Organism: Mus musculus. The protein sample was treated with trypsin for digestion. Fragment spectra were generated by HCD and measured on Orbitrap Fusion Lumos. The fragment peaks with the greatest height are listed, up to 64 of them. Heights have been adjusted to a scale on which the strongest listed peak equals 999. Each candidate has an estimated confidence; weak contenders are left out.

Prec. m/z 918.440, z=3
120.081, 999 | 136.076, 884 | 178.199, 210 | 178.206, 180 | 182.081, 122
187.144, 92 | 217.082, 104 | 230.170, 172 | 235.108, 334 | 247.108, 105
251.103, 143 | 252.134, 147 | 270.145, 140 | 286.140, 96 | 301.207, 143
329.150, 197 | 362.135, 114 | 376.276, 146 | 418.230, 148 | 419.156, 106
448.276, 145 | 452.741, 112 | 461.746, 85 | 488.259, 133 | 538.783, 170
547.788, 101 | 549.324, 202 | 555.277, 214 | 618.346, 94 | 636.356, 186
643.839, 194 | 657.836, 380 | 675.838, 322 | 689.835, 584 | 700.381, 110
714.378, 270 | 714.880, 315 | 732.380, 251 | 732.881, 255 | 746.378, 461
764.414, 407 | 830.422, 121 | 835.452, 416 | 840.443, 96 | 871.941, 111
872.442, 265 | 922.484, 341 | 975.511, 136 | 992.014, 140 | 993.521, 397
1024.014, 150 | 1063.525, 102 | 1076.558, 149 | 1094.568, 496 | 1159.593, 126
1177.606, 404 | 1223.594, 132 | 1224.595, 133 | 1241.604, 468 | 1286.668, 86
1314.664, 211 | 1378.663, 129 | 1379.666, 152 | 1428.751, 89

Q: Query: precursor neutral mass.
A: Neutral mass = 3 × (m/z − 1.00728) = 2752.298 Da.

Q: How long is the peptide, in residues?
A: It has 23 residues.

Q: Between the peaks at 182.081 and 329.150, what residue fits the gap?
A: The peaks are 147.069 apart, matching phenylalanine (F) with residue mass 147.068.

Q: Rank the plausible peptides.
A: {"[TMT6plex]-AFTSQASATM[Oxidation]HLPATIGDYTDFY": 0.99}

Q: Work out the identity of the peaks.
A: immonium F at 120.081; immonium Y at 136.076; b11++ at 689.835; b9 at 1094.568; b10 at 1241.604; b12++ at 746.378; b6 at 835.452; b5 at 764.414; b10-CH4SO at 1177.606; b8 at 993.521; b7 at 922.484; internal PATIGD at 555.277; b11-CH4SO at 1314.664; b3 at 549.324; y2 at 329.150; b4 at 636.356; tag ion at 230.170; b11 13C at 1379.666; b9-H2O at 1076.558; internal PAT-H2O at 252.134; b2 at 448.276; b1 at 301.207; internal PAT at 270.145; b8-H2O at 975.511; b10-H2O 13C at 1224.595; b10-H2O at 1223.594; b11 at 1378.663; y1 at 182.081; b14++ at 830.422; b15-H2O++ at 871.941; internal TD at 217.082; internal IGD at 286.140; b4-H2O at 618.346

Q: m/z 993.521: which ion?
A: m/z 993.521 corresponds to b8, i.e. the first 8 residues (AFTSQASA), charge 1+.

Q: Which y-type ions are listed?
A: y1 and y2.

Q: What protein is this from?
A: Fumarylacetoacetase (Fah, P35505), residues 106 to 128.

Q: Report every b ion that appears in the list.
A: b1, b2, b3, b4, b5, b6, b7, b8, b9, b10, b11, b12 and b14.